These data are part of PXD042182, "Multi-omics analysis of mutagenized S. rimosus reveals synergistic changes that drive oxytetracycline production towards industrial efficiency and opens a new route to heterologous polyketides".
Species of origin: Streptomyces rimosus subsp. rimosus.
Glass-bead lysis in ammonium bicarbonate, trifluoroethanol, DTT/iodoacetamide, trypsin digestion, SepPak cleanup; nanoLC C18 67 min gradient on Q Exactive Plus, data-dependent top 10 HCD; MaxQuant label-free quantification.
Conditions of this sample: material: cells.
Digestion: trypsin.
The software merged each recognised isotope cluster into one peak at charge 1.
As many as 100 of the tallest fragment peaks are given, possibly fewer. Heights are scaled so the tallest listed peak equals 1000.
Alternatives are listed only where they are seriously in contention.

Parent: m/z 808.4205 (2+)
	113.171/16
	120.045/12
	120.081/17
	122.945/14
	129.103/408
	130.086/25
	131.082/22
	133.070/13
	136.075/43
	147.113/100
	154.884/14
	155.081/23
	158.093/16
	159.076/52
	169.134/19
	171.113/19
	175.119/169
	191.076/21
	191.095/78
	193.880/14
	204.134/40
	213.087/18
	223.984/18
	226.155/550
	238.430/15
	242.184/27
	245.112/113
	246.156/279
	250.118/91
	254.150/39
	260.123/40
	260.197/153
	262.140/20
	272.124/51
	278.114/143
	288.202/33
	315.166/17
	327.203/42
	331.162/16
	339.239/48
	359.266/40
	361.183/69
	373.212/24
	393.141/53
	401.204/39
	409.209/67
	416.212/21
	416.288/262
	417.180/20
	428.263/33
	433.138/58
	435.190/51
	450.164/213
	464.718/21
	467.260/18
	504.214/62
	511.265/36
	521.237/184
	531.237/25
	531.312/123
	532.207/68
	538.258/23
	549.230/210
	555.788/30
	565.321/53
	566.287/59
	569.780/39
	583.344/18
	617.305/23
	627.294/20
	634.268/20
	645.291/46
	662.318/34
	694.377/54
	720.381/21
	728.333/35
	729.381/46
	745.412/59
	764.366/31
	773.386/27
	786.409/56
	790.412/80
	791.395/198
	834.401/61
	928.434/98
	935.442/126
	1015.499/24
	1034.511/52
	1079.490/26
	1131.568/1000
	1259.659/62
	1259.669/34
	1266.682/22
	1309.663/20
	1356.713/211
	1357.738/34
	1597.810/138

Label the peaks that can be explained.
y1 = 175.119, y2 = 246.156, y3 = 361.183, y8 = 834.401, y9 = 935.442, y10 = 1034.511, y11 = 1131.568, y11^2 = 566.287, y12 = 1259.659, y13 = 1356.713, y14^2 = 729.381, b2 = 159.076, b3 = 260.123, y1-NH3 = 158.093, y14-H2O^2 = 720.381, b5-H2O = 467.260, a2 = 131.082, internal-TPK = 327.203

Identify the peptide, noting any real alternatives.
SATPKPVTSLSADDAR (prob. 99%)

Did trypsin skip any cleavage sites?
No missed cleavages.

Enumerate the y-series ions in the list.
y1, y2, y3, y8, y9, y10, y11, y12, y13 and y14.

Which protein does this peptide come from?
Cytoplasmic protein (SRIMR7_25215, A0ABY3Z5R6), residues 14 to 29.